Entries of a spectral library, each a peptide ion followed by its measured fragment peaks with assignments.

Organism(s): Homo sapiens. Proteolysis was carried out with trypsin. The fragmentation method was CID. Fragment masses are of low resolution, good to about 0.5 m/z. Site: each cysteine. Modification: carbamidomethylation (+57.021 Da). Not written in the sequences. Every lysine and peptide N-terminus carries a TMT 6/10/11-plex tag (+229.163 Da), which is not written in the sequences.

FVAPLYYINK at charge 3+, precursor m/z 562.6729
230.2 | 0.04
249.1 | 0.04
302.5 | 0.06
313.3 | 0.02
330.1 | 0.03
375.2 | 0.03
376.2 | 0.29 = y1
377.2 | 0.09
384.2 | 0.14 = y4^2
391.0 | 0.03
401.1 | 0.02
438.2 | 0.02
444.0 | 0.02
457.3 | 0.03
461.1 | 0.31 = b6^2
463.2 | 0.03
464.3 | 0.03
465.1 | 0.05 = y5^2
465.9 | 0.02
472.2 | 0.03
473.2 | 0.14 = y2-17
474.2 | 0.06 = y2-17 iso1
475.1 | 0.04
489.5 | 0.09
490.2 | 1.00 = y2
491.2 | 0.35 = y2 iso1
492.1 | 0.07
501.1 | 0.04
503.0 | 0.02
517.2 | 0.04
518.3 | 0.02
520.5 | 0.03
527.1 | 0.02
528.1 | 0.04
530.1 | 0.03
531.1 | 0.02
535.4 | 0.04
541.2 | 0.02
542.6 | 0.83 = b7^2
545.3 | 0.24
547.2 | 0.09 = b3
548.4 | 0.03 = b3 iso1
549.2 | 0.04
551.5 | 0.03
554.2 | 0.17
556.8 | 0.07
585.0 | 0.04
586.2 | 0.09 = y3-17
587.2 | 0.05 = y3-17 iso1
599.3 | 0.77 = b8^2
602.7 | 0.03
603.3 | 0.20 = y3
604.2 | 0.14
605.3 | 0.03
656.4 | 0.05
723.3 | 0.02
757.3 | 0.10 = b5
758.3 | 0.10
766.3 | 0.04
767.3 | 0.04
920.4 | 0.19 = b6
921.7 | 0.41
1083.5 | 0.07 = b7
1084.7 | 0.20
Reliability: 99%

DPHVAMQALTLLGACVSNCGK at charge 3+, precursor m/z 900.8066
345.3 | 0.15
376.2 | 0.26 = y1
433.2 | 0.22 = y2
505.1 | 0.18
540.4 | 0.15 = b8^2
593.3 | 0.21 = y3
597.0 | 0.17 = b9^2
638.6 | 0.63
647.1 | 0.12
647.9 | 0.14 = y10^2
668.5 | 0.13
682.7 | 0.08
695.1 | 1.00
704.1 | 0.21 = b11^2 or y11^2
707.2 | 0.31 = y4
708.3 | 0.13 = y4 iso1
732.4 | 0.13
750.2 | 0.09
751.4 | 0.08 = b12-18^2
760.3 | 0.24 = b12^2
761.0 | 0.40
781.7 | 0.12
783.2 | 0.14
789.2 | 0.68 = b13^2
794.3 | 0.55 = y5
795.4 | 0.23 = y5 iso1
824.8 | 0.51 = b14^2
832.9 | 0.16
852.2 | 0.09
858.9 | 0.18
864.3 | 0.14
868.9 | 0.08
872.0 | 0.08
877.3 | 0.09
882.1 | 0.08
883.3 | 0.24
885.1 | 0.12
889.3 | 0.20
893.3 | 0.16 = y6
908.9 | 0.21
937.3 | 0.12
954.3 | 0.45 = b16^2
955.4 | 0.08
960.5 | 0.14
965.7 | 0.10
988.9 | 0.18
997.9 | 0.51 = b17^2
1012.3 | 0.10 = y17^2
1045.7 | 0.19
1053.4 | 0.23 = y7
1054.2 | 0.16 = y7 iso1
1055.1 | 0.34
1069.3 | 0.08
1099.4 | 0.09
1124.5 | 0.12 = y8
1125.5 | 0.10 = y8 iso1
1135.2 | 0.39
1163.8 | 0.50
1178.7 | 0.08 = y20^2
1181.4 | 0.41 = y9
1182.5 | 0.25 = y9 iso1
1183.4 | 0.08
1295.5 | 0.10
1463.6 | 0.09
Reliability: 99%

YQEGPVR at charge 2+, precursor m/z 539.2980
158.0 | 0.01
169.0 | 0.02
175.0 | 0.12 = y1
230.1 | 0.08
272.8 | 0.03
322.5 | 0.01
325.7 | 0.02
337.1 | 0.01
354.2 | 0.08 = y3-17
365.2 | 0.04 = a1
371.2 | 0.02 = y3
386.1 | 0.01
386.8 | 0.01
393.1 | 0.11 = b1
394.0 | 0.02 = b1 iso1
402.7 | 0.02
410.3 | 0.02
411.2 | 0.07 = y4-17
415.2 | 0.01
423.3 | 0.01
428.2 | 1.00 = y4
429.1 | 0.13 = y4 iso1
443.1 | 0.01
493.1 | 0.02 = a2
500.2 | 0.01
501.2 | 0.05
509.3 | 0.01
518.2 | 0.03
521.2 | 0.15 = b2
522.3 | 0.03 = b2 iso1
527.4 | 0.05
530.5 | 0.10 = precursor-18^2
544.1 | 0.01
545.0 | 0.03
557.2 | 0.04 = y5
572.3 | 0.03
573.2 | 0.02
615.1 | 0.01
622.2 | 0.13 = a3
623.2 | 0.02
643.2 | 0.01
649.1 | 0.01
650.3 | 0.91 = b3
667.2 | 0.01
668.2 | 0.02 = y6-17
685.2 | 0.08 = y6
686.3 | 0.01 = y6 iso1
689.1 | 0.03 = b4-18
690.3 | 0.02
707.3 | 0.33 = b4
771.2 | 0.02
804.3 | 0.02
844.2 | 0.01
845.2 | 0.02
848.3 | 0.09
875.5 | 0.10
902.4 | 0.02
903.6 | 0.28 = b6
919.3 | 0.09
920.3 | 0.11
921.2 | 0.15
922.3 | 0.07
923.3 | 0.08
924.4 | 0.01
Reliability: 99%